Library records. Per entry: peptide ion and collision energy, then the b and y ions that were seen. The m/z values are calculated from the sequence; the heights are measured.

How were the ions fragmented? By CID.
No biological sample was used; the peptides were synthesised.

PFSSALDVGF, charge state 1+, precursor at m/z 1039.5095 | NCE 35
<pre>
[332.160:6] b3
[419.193:3] b4
[490.230:10] b5
[550.287:2] y5
[603.314:36] b6
[621.324:3] y6
[708.356:2] y7
[718.341:100] b7
[795.388:4] y8
[817.409:96] b8
[874.430:37] b9
</pre>

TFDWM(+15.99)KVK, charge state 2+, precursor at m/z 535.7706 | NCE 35
<pre>
[246.181:5] y2
[249.123:20] b2
[354.199:4] y5^2
[364.150:20] b3
[374.276:6] y3
[411.713:28] y6^2
[413.184:2] b6^2
[462.718:3] b7^2
[485.247:30] y7^2
[521.312:14] y4
[550.230:3] b4
[697.265:4] b5
[707.391:42] y5
[822.418:100] y6
[825.360:6] b6
[924.428:24] b7
[969.486:2] y7
</pre>

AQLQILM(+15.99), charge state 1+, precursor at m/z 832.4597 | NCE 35
<pre>
[279.137:4] y2
[313.187:13] b3
[392.221:9] y3
[441.246:13] b4
[520.280:18] y4
[554.330:86] b5
[633.364:32] y5
[667.414:100] b6
[761.423:2] y6
</pre>

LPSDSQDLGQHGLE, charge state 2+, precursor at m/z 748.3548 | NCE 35
<pre>
[298.176:2] b3
[318.166:2] y3
[413.203:10] b4
[455.225:18] y4
[500.235:3] b5
[542.257:1] y10^2
[583.283:4] y5
[589.775:13] b11^2
[618.286:37] b12^2
[628.294:6] b6
[640.305:36] y6
[643.286:4] y12^2
[674.828:67] b13^2
[691.813:100] y13^2
[753.389:8] y7
[856.405:10] b8
[868.416:19] y8
[913.426:2] b9
[996.474:5] y9
[1041.485:12] b10
[1083.506:20] y10
[1178.544:7] b11
[1198.533:8] y11
[1235.565:3] b12
[1285.566:20] y12
[1382.618:2] y13
</pre>

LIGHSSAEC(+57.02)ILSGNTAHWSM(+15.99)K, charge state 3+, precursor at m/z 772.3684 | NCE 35
<pre>
[227.175:2] b2
[284.197:3] b3
[294.148:1] y2
[333.682:2] b7^2
[352.663:3] y5^2
[381.180:8] y3
[398.203:5] b8^2
[421.256:9] b4
[438.705:2] y7^2
[478.219:10] b9^2
[508.288:11] b5
[524.237:7] y9^2
[534.761:7] b10^2
[567.260:26] y4
[591.303:8] b11^2
[595.320:6] b6
[624.296:9] y11^2
[634.819:5] b12^2
[663.330:7] b13^2
[666.357:9] b7
[680.838:12] y12^2
[704.318:16] y5
[720.351:8] b14^2
[760.853:100] y13^2
[775.356:3] y6
[795.400:12] b8
[806.393:5] b16^2
[825.374:7] y14^2
[860.893:8] y15^2
[874.923:23] b17^2
[876.403:14] y7
[904.409:24] y16^2
[947.925:47] y17^2
[955.430:23] b9
[967.963:10] b18^2
[990.446:8] y8
[1011.479:7] b19^2
[1016.454:8] y18^2
[1044.965:63] y19^2
[1047.468:16] y9
[1068.514:16] b10
[1084.996:10] b20^2
[1101.507:3] y20^2
[1134.500:28] y10
[1181.598:7] b11
[1247.584:8] y11
[1268.630:4] b12
[1360.668:2] y12
[1439.695:1] b14
</pre>

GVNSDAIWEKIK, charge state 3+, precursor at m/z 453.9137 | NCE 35
<pre>
[157.097:7] b2
[444.271:2] y7^2
[501.785:1] y8^2
[545.301:6] y9^2
[602.322:100] y10^2
</pre>

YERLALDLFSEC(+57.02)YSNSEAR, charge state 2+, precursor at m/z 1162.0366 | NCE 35
<pre>
[449.214:4] b3
[462.231:1] y4
[562.298:1] b4
[576.274:2] y5
[633.336:3] b5
[663.306:3] y6
[731.817:1] y12^2
[746.420:6] b6
[789.330:5] y13^2
[826.369:5] y7
[845.872:2] y14^2
[861.446:100] b7
[974.531:5] b8
[986.400:16] y8
[1115.442:5] y9
[1121.599:9] b9
[1202.474:8] y10
[1208.631:2] b10
[1337.674:9] b11
[1349.543:7] y11
[1462.627:68] y12
[1497.704:1] b12
[1577.654:6] y13
[1660.768:2] b13
[1690.738:3] y14
[1761.775:2] y15
[1874.859:2] y16
</pre>

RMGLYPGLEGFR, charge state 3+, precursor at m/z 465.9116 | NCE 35
<pre>
[175.119:1] y1
[288.149:1] b2
[311.171:9] y5^2
[322.187:2] y2
[359.689:5] b6^2
[379.209:28] y3
[388.208:100] y7^2
[444.742:28] b8^2
[458.254:10] b4
[508.251:27] y4
[509.263:34] b9^2
[537.774:4] b10^2
[611.308:2] b11^2
[621.318:62] b5
[678.357:7] y6
[775.392:17] b7
[888.476:2] b8
</pre>

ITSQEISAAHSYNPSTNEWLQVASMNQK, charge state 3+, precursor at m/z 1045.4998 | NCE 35
<pre>
[389.214:16] y3
[430.230:4] b4
[519.764:2] b10^2
[520.255:15] y4
[559.272:3] b5
[563.280:2] b11^2
[602.811:4] y10^2
[607.287:66] y5
[644.812:4] b12^2
[672.356:8] b6
[678.324:63] y6
[701.833:8] b13^2
[724.354:3] y12^2
[759.388:5] b7
[774.877:4] y13^2
[777.392:43] y7
[793.876:6] b15^2
[818.393:2] y14^2
[830.425:4] b8
[844.400:8] b16^2
[866.920:100] y15^2
[901.463:16] b9
[905.451:64] y8
[923.941:9] y16^2
[965.943:34] b18^2
[1005.473:8] y17^2
[1018.535:68] y9
[1038.521:3] b10
[1048.989:3] y18^2
[1058.982:9] b19^2
[1115.524:54] b20^2
[1117.518:16] y19^2
[1125.553:6] b11
[1153.037:11] y20^2
[1179.553:48] b21^2
[1188.556:19] y21^2
[1204.614:35] y10
[1229.088:86] b22^2
[1232.072:41] y22^2
[1264.606:92] b23^2
[1288.617:34] b12
[1308.122:5] b24^2
[1333.657:12] y11
[1353.135:8] y24^2
[1373.642:35] b25^2
[1402.660:57] b13
[1417.164:3] y25^2
[1430.664:10] b26^2
[1447.700:16] y12
[1460.680:26] y26^2
[1494.693:14] b27^2
[1499.713:2] b14
[1548.748:6] y13
[1586.745:4] b15
[1687.792:3] b16
[1732.832:3] y15
[1930.878:2] b18
</pre>

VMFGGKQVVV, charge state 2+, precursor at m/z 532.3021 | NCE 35
<pre>
[217.155:5] y2
[231.116:9] b2
[378.185:4] b3
[417.248:9] y8^2
[424.228:27] b8^2
[435.206:1] b4
[473.763:100] b9^2
[482.768:2] y9^2
[492.228:2] b5
[620.323:1] b6
[629.398:2] y6
[686.420:7] y7
[748.381:2] b7
[833.488:23] y8
[847.449:30] b8
[946.518:13] b9
</pre>